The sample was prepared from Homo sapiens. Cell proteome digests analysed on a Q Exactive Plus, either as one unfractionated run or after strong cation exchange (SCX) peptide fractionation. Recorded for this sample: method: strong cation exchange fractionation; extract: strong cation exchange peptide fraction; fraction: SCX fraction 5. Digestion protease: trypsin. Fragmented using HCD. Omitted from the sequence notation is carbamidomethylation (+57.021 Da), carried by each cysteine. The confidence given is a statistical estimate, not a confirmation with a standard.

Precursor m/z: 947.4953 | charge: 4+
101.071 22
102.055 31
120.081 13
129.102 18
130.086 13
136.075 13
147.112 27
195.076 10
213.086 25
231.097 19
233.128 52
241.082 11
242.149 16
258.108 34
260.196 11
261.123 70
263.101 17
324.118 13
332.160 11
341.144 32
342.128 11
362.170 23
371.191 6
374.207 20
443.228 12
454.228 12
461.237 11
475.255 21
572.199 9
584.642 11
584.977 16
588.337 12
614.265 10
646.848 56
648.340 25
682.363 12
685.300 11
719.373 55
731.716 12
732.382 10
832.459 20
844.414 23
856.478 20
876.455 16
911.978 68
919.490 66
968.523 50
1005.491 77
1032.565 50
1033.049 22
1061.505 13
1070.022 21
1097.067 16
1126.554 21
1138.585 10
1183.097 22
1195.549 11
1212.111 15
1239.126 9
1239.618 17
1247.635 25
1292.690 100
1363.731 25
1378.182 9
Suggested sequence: VSGIKEEIKEPENINAALQETEAPYISIACDLIK with an M+1 precursor
Certainty: fairly confident
Molecular formula: C166H273N41O57S | Monoisotopic mass: 3784.9445 Da | Explained intensity: 73% | Bond coverage: 14 of 33 | Observed mass: 3785.952 Da (M+1 peak)
Ions assigned:
m/z 1292.690: y(11)
m/z 261.123: int PY
m/z 911.978: b(17)^2+
m/z 919.490: y(8)
m/z 646.848: y(11)^2+
m/z 719.373: y(6)
m/z 233.128: int PY-28
m/z 1032.565: y(9)
m/z 968.523: b(18)^2+
m/z 258.108: int QE
m/z 341.144: int PEN
m/z 102.055: immonium E
m/z 147.112: y(1)
m/z 213.086: int ET-18
m/z 648.340: y(5)
m/z 1363.731: y(12)
m/z 1247.635: b(23)^2+
m/z 101.071: immonium Q
m/z 374.207: int PYI
m/z 832.459: y(7)
m/z 856.478: b(8)
m/z 231.097: int ET
m/z 129.102: y(1)-18
m/z 1239.618: b(23)-17^2+ isotope
m/z 242.149: int LQ
m/z 584.977: b(16)^3+ isotope
m/z 1097.067: b(20)^2+
m/z 876.455: b(16)^2+
m/z 1212.111: b(22)^2+
m/z 130.086: y(1)-17
m/z 136.075: immonium Y
m/z 454.228: int PENI
m/z 682.363: y(12)^2+
m/z 731.716: b(20)^3+
m/z 584.642: b(16)^3+
m/z 260.196: y(2)
m/z 461.237: int PYIS
m/z 332.160: int APY
m/z 1239.126: b(23)-17^2+
m/z 371.191: int LQE